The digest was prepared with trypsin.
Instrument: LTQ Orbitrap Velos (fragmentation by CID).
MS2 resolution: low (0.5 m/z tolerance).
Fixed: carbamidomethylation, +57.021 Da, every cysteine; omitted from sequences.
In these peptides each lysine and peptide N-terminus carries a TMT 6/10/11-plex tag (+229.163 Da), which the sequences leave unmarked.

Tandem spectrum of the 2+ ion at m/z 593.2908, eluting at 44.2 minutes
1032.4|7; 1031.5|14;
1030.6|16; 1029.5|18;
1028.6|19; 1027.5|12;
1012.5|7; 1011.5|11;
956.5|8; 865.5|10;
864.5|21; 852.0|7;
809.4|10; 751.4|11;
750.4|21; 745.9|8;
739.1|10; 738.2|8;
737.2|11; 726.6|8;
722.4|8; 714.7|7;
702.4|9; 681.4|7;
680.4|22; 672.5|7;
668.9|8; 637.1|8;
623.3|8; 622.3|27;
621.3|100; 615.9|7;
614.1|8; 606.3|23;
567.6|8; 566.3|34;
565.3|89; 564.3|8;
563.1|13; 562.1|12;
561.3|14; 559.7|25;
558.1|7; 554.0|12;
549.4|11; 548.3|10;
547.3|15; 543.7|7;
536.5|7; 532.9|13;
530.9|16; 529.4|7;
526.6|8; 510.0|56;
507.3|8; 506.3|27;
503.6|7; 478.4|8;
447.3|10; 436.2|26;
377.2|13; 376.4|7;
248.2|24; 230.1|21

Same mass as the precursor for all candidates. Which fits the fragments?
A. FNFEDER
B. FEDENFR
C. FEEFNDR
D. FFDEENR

The answer is B, FEDENFR. Series b and y, matched ions: 4 for A, 10 for B, 5 for C and 4 for D.

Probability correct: 99%
Marked peaks: {"377.2": "b1", "436.2": "y3", "478.4": "a2", "506.3": "b2", "507.3": "b2 iso1", "547.3": "y4-H2O", "565.3": "y4", "566.3": "y4 iso1", "621.3": "b3", "622.3": "b3 iso1", "680.4": "y5", "681.4": "y5 iso1", "722.4": "a4", "750.4": "b4", "751.4": "b4 iso1", "809.4": "y6", "864.5": "b5", "865.5": "b5 iso1", "1011.5": "b6", "1012.5": "b6 iso1"}